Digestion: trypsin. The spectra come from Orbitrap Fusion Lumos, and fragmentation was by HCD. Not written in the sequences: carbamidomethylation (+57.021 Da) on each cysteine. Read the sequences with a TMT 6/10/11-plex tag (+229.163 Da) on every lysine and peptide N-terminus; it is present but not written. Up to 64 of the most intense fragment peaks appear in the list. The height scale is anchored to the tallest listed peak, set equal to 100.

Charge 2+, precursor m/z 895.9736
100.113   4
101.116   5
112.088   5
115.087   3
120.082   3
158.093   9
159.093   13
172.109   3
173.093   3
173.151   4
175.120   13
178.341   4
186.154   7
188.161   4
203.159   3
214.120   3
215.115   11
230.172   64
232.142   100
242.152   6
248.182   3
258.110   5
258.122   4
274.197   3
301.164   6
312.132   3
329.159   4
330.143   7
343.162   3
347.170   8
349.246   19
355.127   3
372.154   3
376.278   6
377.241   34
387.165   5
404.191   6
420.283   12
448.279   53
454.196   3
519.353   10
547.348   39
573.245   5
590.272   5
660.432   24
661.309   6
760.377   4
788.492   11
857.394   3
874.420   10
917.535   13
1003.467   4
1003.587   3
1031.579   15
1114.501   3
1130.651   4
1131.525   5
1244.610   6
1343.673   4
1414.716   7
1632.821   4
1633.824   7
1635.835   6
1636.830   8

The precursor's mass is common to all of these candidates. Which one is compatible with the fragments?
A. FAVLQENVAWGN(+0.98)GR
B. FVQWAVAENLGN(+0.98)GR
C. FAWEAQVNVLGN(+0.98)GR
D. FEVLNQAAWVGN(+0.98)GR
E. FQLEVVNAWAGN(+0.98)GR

A fits best. Looking at matched b and y ions, we get 21 for A, 7 for B, 8 for C, 8 for D and 8 for E.

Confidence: confident, 99%
Matched peaks:
112.088,immonium R-NH3
120.082,immonium F
158.093,y1-NH3
159.093,immonium W
175.120,y1
214.120,NV internal
215.115,y2-NH3
230.172,intact tag
232.142,y2
242.152,LQ internal
258.110,QE internal
329.159,y3-H2O
330.143,y3-NH3
343.162,ENV internal
347.170,y3
349.246,a1
372.154,QEN internal
377.241,b1
387.165,y4-NH3
404.191,y4
420.283,a2
448.279,b2
519.353,a3
547.348,b3
573.245,y5-NH3
590.272,y5
660.432,b4
661.309,y6
760.377,y7
788.492,b5
857.394,y8-NH3
874.420,y8
917.535,b6
1003.467,y9
1003.587,a7
1031.579,b7
1114.501,y10-NH3
1130.651,b8
1131.525,y10
1244.610,y11
1343.673,y12
1414.716,y13